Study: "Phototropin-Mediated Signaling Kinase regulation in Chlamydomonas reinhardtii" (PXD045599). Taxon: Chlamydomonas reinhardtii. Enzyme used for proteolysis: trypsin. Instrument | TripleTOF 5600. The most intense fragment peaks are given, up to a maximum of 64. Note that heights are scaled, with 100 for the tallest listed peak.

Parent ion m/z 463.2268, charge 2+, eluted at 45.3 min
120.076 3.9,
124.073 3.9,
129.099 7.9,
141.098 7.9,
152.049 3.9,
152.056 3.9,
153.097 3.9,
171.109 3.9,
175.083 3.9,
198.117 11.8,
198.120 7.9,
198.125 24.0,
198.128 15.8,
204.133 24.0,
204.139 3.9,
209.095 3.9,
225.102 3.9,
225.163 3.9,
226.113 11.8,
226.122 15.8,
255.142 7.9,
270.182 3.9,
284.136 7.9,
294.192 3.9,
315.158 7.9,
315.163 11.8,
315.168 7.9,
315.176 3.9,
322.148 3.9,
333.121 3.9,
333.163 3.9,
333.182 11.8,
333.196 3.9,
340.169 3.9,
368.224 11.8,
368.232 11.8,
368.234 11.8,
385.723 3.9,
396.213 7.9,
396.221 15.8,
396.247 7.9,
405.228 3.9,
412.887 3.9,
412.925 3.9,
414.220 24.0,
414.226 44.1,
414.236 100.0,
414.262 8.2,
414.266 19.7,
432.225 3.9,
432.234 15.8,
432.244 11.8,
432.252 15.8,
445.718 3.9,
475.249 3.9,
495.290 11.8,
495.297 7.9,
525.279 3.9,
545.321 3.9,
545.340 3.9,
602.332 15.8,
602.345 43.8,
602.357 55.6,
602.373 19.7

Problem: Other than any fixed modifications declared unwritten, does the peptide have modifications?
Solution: Yes. On the peptide: phosphorylation on S2.

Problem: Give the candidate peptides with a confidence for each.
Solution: GS(ph)VGLVEGK (99%)

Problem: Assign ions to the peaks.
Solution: 204.13: y2 +GK, 333.18: y3 +E, 432.24: y4 +V, 545.32: y5 +L, 602.35: y6 +G, 315.17: y3-H2O, 385.72: y8-H3PO4²⁺, 226.12: b3-H3PO4, 396.22: b5-H3PO4, 495.29: b6-H3PO4, 414.24: prec-H3PO4²⁺, 270.18: int(VGL)

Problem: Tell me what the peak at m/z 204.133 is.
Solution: Ion: y2. m/z: 204.133. Corresponds to the last 2 residues (GK), charge 1+.

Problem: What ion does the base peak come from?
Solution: Identity of m/z 414.236: prec-H3PO4²⁺ - the whole peptide after loss of phosphoric acid.

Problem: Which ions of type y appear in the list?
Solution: y2, y3, y4, y5 and y6.

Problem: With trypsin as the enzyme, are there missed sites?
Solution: Missed sites: 0.